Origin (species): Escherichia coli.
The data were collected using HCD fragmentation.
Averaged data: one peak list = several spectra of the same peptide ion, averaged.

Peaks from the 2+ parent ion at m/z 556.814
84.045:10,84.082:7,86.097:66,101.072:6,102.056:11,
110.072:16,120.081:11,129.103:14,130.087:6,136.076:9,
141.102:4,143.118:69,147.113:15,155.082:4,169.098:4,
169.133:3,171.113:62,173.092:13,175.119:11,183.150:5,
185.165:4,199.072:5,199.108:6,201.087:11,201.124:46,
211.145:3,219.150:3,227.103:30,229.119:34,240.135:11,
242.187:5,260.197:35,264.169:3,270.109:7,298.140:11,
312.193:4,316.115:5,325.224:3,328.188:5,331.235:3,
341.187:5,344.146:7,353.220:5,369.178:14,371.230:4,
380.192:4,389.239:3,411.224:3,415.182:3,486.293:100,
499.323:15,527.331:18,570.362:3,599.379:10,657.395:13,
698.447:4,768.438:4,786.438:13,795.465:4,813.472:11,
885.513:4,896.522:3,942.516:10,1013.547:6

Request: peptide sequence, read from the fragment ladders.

Given a precursor m/z of 556.814 and a charge of 2+, the neutral mass equals 1111.613 Da.

y ladder, read from the C-terminal end, beginning with water plus a proton (19.018):
y1 147.113: +128.095 = K
y2 260.197: +113.084 = L/I
y3 389.239: +129.042 = E
y4 486.293: +97.054 = P
y5 599.379: +113.086 = L/I
y6 698.447: +99.068 = V
y7 813.472: +115.025 = perhaps D
y8 942.516: +129.044 = E
y9 1013.547: +71.031 = A
Whole peptide (MH+) minus the last y ion: 99.07 = V

From the N-terminus, the b series, with one proton (1.007) as its origin:
b2 171.113: +170.106 = a gap that may be A + V, or G + L/I (this step gives no order)
b4 415.182: +244.069 = a gap that may be D + E, or M(+15.99) + P (this step gives no order)

These singly charged ions give only part of the sequence: VAE<gap 115.025>VLPELK. Each L may be isoleucine.

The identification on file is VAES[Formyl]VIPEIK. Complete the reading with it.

S[Formyl] weighs 115.027, for the gap of 115.025.
The whole peptide comes to 1111.612 Da, against 1111.613 measured.

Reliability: 0.99
Peak labels:
486.293: y4
143.118: a2
86.097: imm L/I
171.113: b2
260.197: y2
227.103: internal-PE
147.113: y1
129.103: y1-18
173.092: internal-AE-28
813.472: y7
201.087: internal-AE
102.056: imm E
599.379: y5
942.516: y8
84.045: imm E-18
84.082: imm K-17
344.146: internal-ES[Formyl]V
199.108: internal-PE-28
130.087: y1-17
1013.547: y9
183.150: internal-IP-28
316.115: internal-AES[Formyl]
242.187: y2-18
328.188: internal-S[Formyl]VI
371.230: y3-18
795.465: y7-18
698.447: y6
389.239: y3
415.182: b4
211.145: internal-IP